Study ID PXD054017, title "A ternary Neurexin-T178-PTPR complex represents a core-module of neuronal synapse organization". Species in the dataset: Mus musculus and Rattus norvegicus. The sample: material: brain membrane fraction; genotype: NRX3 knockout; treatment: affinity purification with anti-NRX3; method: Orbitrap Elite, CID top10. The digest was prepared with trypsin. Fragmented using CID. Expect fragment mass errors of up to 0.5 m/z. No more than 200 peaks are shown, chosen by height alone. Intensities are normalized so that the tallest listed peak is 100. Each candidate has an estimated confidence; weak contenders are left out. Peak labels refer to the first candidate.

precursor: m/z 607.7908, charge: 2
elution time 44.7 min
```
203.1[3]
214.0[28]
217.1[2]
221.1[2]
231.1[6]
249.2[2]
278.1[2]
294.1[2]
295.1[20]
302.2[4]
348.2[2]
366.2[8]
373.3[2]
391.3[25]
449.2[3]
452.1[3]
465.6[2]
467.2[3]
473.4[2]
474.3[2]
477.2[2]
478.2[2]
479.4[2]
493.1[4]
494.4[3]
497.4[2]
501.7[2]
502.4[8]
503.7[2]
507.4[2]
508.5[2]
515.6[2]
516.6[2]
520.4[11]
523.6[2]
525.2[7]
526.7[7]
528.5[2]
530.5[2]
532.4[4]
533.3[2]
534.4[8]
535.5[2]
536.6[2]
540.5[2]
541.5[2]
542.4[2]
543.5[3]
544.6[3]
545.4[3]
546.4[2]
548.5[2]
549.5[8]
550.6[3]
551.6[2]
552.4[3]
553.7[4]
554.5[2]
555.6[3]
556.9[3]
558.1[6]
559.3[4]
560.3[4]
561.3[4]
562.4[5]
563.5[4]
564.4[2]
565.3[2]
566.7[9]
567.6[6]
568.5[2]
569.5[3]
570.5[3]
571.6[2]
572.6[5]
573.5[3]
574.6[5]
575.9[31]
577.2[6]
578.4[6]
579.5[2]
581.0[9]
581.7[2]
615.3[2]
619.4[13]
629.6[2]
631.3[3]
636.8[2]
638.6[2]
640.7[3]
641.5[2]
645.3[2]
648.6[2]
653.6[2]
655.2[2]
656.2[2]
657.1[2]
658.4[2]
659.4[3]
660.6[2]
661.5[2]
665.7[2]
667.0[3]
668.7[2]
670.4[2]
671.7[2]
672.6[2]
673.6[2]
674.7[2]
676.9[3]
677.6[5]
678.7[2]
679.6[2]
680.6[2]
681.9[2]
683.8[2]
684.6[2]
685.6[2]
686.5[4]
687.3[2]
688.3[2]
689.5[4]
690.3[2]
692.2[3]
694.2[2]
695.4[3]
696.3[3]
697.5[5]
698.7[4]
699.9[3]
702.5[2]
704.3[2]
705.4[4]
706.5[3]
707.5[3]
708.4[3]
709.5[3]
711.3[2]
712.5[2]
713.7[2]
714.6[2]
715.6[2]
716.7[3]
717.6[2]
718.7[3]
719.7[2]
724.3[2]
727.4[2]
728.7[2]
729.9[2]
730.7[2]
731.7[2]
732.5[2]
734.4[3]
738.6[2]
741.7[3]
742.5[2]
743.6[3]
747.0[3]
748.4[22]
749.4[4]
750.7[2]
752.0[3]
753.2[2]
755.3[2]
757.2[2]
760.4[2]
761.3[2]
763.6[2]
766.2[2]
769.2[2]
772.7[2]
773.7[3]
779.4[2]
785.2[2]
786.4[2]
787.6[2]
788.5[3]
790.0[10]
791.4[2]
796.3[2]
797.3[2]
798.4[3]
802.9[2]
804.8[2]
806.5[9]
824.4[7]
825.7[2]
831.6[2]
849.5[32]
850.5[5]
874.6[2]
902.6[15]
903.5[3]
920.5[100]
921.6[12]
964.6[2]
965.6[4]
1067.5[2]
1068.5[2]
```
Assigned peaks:
- b2, 295.1
- b3-H2O, 348.2
- b3, 366.2
- y3, 391.3
- b4-H2O, 449.2
- b4, 467.2
- y4-H2O, 502.4
- y4, 520.4
- y5, 619.4
- b6, 695.4
- y6, 748.4
- y6 M+1, 749.4
- b7-H2O, 806.5
- b7, 824.4
- y7, 849.5
- y7 M+1, 850.5
- y8-H2O, 902.6
- y8, 920.5
- y9, 1067.5
Plausible peptides:
* FM(+15.99)ATEVEPFK (confidence 99%)
Modifications: oxidation on M2
Molecular formula: C56H83N11O17S
Calculated monoisotopic mass: 1213.5689 Da
Precursor error: -1.5 ppm
Share of listed intensity explained: 35%
Neutral mass: 1213.567 Da
Order taken from the database: P8-K10